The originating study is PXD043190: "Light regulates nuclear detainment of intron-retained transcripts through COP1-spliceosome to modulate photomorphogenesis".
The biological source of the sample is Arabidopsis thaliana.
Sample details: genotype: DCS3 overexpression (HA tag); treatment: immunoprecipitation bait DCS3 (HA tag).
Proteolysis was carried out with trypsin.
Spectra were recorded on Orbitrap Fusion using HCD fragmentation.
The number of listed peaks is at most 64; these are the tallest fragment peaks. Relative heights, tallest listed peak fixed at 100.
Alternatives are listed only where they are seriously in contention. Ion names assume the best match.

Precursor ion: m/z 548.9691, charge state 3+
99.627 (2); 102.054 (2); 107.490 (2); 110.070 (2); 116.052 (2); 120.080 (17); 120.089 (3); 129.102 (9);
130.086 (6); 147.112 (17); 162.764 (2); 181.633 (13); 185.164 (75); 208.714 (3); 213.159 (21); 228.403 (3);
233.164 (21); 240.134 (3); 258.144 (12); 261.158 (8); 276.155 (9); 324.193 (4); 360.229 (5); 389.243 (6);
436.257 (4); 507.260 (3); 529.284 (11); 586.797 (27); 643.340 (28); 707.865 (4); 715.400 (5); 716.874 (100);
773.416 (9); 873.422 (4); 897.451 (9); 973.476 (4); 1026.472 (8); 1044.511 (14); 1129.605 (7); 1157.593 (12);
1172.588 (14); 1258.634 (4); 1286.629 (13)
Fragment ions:
- y1 +K, 147.112
- y2 +E, 276.155
- y3 +L, 389.243
- y7, 715.400
- y8^2 +R, 436.257
- y10^2 +AD, 529.284
- y11 +D, 1172.588
- y11^2, 586.797
- y12^2 +I, 643.340
- y13^2 +F, 716.874
- y14^2 +I, 773.416
- b2 +VI, 213.159
- b3 +F, 360.229
- y1-H2O, 129.102
- y1-NH3, 130.086
- y2-H2O, 258.144
- y13-H2O^2, 707.865
- a2, 185.164
- internal IF-CO, 233.164
- internal IF, 261.158
- imm(E), 102.054
- imm(F), 120.080
ID: VIFIDADRPSAALEK
Estimated confidence: almost certain, 99%
Molecular formula: C74H121N19O23
Error: -1.7 ppm
Share of listed intensity explained: 78%
Backbone bonds with an ion: 10 of 14
Neutral mass: 1643.885 Da